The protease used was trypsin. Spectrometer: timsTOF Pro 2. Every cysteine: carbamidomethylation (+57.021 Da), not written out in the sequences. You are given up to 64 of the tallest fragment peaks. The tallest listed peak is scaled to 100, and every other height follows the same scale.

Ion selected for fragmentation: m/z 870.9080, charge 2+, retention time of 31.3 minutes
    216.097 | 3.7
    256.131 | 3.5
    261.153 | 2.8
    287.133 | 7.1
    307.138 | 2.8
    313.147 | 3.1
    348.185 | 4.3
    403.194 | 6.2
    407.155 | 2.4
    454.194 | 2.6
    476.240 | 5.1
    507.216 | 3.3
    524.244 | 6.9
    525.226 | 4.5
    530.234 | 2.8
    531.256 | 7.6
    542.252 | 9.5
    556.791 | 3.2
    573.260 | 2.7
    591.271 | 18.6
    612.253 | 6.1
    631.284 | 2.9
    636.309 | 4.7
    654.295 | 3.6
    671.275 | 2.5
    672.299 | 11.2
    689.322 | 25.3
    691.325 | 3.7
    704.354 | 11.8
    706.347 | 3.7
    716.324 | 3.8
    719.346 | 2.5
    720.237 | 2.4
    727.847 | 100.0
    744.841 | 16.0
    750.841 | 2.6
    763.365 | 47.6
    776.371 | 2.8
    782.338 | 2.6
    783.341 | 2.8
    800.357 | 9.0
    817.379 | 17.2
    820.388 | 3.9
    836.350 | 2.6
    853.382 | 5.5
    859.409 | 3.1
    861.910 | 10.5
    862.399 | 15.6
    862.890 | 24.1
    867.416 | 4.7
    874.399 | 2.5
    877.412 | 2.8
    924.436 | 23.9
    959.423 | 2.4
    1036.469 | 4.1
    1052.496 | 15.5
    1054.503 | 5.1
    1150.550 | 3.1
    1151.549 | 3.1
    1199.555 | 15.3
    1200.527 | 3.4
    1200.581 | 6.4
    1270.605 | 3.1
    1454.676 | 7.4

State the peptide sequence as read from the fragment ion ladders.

The precursor sits at m/z 870.9080 with charge 2+, so the neutral mass is 1739.801 Da.

y series, reading in from the C-terminus, initial value water plus a proton (19.018):
y2 261.153: +242.135 = a gap that may be E + L/I, or K + N (this step gives no order)
y3 348.185: +87.032 = S
y4 476.240: +128.055 = Q
y5 591.271: +115.031 = D
y6 704.354: +113.083 = L/I
y7 867.416: +163.062 = Y
y8 924.436: +57.020 = G
y9 1052.496: +128.060 = Q
y10 1199.555: +147.059 = F
y11 1270.605: +71.050 = A
y13 1454.676: +184.071 = a gap that may be P + S (this step gives no order)
MH+ - last y ion: 286.13 = residues left unassigned

Start at 1.007 (a proton) and follow the b series from the N-terminus:
b2 216.097: +215.090 = a gap that may be N + T, or Q + S (this step gives no order)
b3 287.133: +71.036 = A
b 542.252: +255.119 = residues left unassigned
b 689.322: +147.070 = F
b 817.379: +128.057 = Q
b 874.399: +57.020 = G
b 1150.550: +276.151 = a gap that may be L/I + Y (this step gives no order)

The steps fix [215.090]A[184.071]AFQGYLDQS[242.135], where a mass stands for residues that they leave open. L = Leu or Ile.

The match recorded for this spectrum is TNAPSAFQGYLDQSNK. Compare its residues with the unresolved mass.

TN accounts for the 215.090 gap (calc. 215.091).
PS accounts for the 184.071 gap (calc. 184.085).
NK accounts for the 242.135 gap (calc. 242.138).
Whole peptide: calculated 1739.811 Da, measured 1739.801.

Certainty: very high
Peak assignments: 216.097 [b2+]; 261.153 [y2+]; 287.133 [b3+]; 348.185 [y3+]; 403.194 [internal PSAF]; 454.194 [b5-NH3+]; 476.240 [y4+]; 524.244 [b6-H2O+]; 525.226 [b6-NH3+]; 531.256 [internal PSAFQ]; 542.252 [b6+]; 573.260 [y5-H2O+]; 591.271 [y5+]; 672.299 [b7-NH3+]; 689.322 [b7+]; 704.354 [y6+]; 727.847 [y13++]; 763.365 [y14++]; 800.357 [b8-NH3+]; 817.379 [b8+]; 820.388 [y15++]; 861.910 [p-H2O++]; 862.399 [p-NH3++]; 867.416 [y7+]; 874.399 [b9+]; 924.436 [y8+]; 1052.496 [y9+]; 1150.550 [b11+]; 1151.549 [b11+ isotope]; 1199.555 [y10+]; 1270.605 [y11+]; 1454.676 [y13+]